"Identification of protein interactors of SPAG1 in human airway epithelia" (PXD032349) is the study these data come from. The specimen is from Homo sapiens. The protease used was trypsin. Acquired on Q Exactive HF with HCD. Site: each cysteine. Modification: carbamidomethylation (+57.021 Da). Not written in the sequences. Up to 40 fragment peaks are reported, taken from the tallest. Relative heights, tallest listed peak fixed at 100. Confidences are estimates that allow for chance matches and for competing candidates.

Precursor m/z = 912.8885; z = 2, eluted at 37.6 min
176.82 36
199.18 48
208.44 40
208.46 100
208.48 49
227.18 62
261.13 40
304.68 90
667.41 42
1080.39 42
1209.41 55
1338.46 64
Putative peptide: LLLM[+15.9949]EEDQEEDECR
Estimated confidence: 0.90
Formula: C72H117N19O32S2
Explained intensity: 47%
Bond coverage: 4 of 13
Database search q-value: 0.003
Protein match: Tetratricopeptide repeat protein 12 (TTC12, Q9H892)
Location: 45-58
Species: Homo sapiens
Interpreted peaks:
  1338.46 y10
  227.18 b2
  1209.41 y9
  199.18 a2
  1080.39 y8
  261.13 int. LM[+15.9949]